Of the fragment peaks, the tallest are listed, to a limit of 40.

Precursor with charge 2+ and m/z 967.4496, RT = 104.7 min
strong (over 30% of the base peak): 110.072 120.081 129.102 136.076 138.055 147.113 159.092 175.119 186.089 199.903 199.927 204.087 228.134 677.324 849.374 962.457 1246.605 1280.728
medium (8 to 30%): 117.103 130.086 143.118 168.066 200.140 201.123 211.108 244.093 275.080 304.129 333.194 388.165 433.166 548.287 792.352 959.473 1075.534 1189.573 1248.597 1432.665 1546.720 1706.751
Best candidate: VQC(cam)GGWGNLLGDEGSAWK
Posterior probability: 0.99
Mods: carbamidomethylation on C3; Monoisotopic mass: 1932.8788 Da; Precursor error: +3.0 ppm; Matched intensity: 56%; Backbone bonds with an ion: 13 of 17; Taxon: Tenebrio molitor; Residues whose order the peaks leave open: V1-Q2, G14-A16
Identified fragments:
147.113 y1
333.194 y2
548.287 y5
677.324 y6
792.352 y7
849.374 y8
962.457 y9
1075.534 y10
1189.573 y11
1246.605 y12
1432.665 y13
1546.720 y15
1706.751 y16
228.134 b2
388.165 b3
129.102 y1-H2O
130.086 y1-NH3
211.108 b2-NH3
200.140 a2
275.080 int. C(cam)GG
159.092 imm(W)

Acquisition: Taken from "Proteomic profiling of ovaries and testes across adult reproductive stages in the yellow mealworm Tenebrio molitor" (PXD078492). The biological material was derived from Tenebrio molitor. Sample conditions: material: ovary; time: 1 days post-eclosion. Digestion of the proteins employed trypsin. Fragmentation was carried out by HCD, with Q Exactive HF as the instrument.